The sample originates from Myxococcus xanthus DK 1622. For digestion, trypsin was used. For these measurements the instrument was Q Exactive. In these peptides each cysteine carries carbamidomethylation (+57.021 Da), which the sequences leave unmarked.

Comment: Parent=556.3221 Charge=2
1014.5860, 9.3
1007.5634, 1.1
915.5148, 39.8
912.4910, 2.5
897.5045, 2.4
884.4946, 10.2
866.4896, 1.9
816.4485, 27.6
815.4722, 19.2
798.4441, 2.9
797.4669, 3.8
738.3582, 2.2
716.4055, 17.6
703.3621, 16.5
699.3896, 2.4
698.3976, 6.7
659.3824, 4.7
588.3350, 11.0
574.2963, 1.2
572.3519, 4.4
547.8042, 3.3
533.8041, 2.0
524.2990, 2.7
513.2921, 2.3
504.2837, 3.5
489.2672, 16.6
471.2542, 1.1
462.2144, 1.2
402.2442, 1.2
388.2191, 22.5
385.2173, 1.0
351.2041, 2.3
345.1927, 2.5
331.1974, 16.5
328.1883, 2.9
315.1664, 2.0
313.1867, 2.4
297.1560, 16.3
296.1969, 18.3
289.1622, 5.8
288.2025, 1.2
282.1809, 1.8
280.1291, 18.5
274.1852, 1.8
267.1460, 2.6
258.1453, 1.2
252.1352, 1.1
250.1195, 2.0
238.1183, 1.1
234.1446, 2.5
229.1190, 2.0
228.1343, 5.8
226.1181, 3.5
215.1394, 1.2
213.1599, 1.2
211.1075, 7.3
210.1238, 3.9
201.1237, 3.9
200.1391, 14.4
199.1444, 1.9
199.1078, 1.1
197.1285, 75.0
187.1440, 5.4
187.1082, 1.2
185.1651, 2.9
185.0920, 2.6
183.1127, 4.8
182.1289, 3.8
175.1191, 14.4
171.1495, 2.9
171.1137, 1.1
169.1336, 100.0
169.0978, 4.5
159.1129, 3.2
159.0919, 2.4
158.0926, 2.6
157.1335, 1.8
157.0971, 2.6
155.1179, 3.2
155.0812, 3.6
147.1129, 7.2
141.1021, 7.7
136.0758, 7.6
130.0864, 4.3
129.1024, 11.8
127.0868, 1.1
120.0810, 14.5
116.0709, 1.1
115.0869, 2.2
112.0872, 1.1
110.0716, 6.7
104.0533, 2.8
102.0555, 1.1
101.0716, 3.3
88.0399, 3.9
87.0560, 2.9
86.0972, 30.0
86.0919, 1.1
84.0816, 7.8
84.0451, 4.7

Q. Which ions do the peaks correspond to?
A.
* 147.1129 = y1
* 234.1446 = y2
* 331.1974 = y3
* 388.2191 = y4
* 489.2672 = y5
* 588.3350 = y6
* 703.3621 = y7
* 816.4485 = y8
* 915.5148 = y9
* 1014.5860 = y10
* 197.1285 = b2
* 296.1969 = b3
* 129.1024 = y1-H2O
* 130.0864 = y1-NH3
* 313.1867 = y3-H2O
* 471.2542 = y5-H2O
* 897.5045 = y9-H2O
* 169.1336 = a2
* 547.8042 = parent-NH3(2+)
* 127.0868 = int. GP-CO
* 155.0812 = int. GP
* 157.0971 = int. PS-CO
* 171.1495 = int. VV-CO
* 183.1127 = int. VT-H2O
* 185.0920 = int. PS
* 185.1651 = int. VL-CO
* 199.1444 = int. VV
* 201.1237 = int. VT
* 213.1599 = int. VL
* 229.1190 = int. LD
* 258.1453 = int. VTG
* 328.1883 = int. VLD
* 84.0816 = imm. K-NH3
* 86.0972 = imm. L/I
* 88.0399 = imm. D

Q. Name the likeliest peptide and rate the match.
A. PVVLDVTGPSK - very high, 99%